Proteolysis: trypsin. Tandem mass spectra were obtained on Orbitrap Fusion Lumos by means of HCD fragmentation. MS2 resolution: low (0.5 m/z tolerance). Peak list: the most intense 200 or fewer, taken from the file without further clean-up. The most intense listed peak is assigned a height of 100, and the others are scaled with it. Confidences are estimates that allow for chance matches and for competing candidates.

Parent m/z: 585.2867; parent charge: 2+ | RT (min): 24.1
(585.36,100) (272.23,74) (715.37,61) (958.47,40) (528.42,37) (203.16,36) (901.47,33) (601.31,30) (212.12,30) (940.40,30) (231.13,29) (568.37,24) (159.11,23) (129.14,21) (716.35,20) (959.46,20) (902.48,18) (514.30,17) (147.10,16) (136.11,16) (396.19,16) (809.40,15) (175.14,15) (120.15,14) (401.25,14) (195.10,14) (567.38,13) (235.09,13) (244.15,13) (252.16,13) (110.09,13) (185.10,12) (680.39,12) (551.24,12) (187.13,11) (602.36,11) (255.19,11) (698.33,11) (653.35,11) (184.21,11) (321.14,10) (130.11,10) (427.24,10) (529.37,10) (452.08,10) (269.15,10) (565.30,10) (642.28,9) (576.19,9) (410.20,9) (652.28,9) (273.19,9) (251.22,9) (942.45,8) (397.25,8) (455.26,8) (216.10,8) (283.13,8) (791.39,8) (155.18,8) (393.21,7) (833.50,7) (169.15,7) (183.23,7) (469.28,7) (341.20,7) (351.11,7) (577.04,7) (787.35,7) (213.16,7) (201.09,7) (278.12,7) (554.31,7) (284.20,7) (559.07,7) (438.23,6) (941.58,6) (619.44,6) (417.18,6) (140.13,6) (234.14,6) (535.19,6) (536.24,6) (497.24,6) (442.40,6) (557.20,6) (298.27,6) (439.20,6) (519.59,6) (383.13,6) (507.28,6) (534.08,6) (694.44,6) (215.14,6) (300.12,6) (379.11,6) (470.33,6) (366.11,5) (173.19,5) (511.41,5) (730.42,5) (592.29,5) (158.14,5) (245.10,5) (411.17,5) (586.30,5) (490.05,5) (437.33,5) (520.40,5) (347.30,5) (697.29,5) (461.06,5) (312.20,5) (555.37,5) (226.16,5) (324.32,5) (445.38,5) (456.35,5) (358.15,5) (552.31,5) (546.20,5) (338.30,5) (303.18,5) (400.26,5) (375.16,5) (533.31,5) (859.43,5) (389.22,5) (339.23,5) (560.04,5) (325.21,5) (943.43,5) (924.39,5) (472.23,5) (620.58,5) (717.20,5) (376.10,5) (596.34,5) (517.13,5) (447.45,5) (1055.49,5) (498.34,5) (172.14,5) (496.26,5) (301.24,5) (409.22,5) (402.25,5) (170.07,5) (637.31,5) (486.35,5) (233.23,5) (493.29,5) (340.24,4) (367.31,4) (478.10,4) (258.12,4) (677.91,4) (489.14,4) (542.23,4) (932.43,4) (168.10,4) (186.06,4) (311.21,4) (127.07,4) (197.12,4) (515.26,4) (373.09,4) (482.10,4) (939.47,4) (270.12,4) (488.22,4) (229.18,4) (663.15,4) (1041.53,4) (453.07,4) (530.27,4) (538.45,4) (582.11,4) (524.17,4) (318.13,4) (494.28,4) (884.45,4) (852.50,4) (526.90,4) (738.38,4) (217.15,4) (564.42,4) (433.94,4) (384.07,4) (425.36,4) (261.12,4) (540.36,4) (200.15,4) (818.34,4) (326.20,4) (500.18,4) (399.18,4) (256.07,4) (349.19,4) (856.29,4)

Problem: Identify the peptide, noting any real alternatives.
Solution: NPGWNSLEPR (near certain, 99%)

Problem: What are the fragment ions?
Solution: 272.23 is y2, 715.37 is y6, 958.47 is y8, 528.42 is y9++, 901.47 is y7, 601.31 is y5, 212.12 is b2, 159.11 is W immonium, 716.35 is y6 13C, 959.46 is y8 13C, 902.48 is y7 13C, 514.30 is y4, 175.14 is y1, 401.25 is y3, 195.10 is b2-NH3, 252.16 is b3-NH3, 551.24 is b5-H2O, 602.36 is y5 13C, 255.19 is y2-NH3, 698.33 is y6-NH3, 184.21 is a2, 427.24 is a4, 269.15 is b3, 251.22 is b3-H2O, 455.26 is b4, 438.23 is b4-NH3, 497.24 is y4-NH3, 158.14 is y1-NH3, 496.26 is y4-H2O, 402.25 is y3 13C, 515.26 is y4 13C, 884.45 is y7-NH3

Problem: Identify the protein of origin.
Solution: Interleukin-17 receptor A (Il17ra, Q60943), residues 845 to 854.

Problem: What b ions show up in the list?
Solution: b2, b3 and b4.

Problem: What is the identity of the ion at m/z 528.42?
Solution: At m/z 528.42: y9++, corresponding to the last 9 residues (PGWNSLEPR), charge 2+.

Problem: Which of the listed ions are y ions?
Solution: y1, y2, y3, y4, y5, y6, y7, y8 and y9.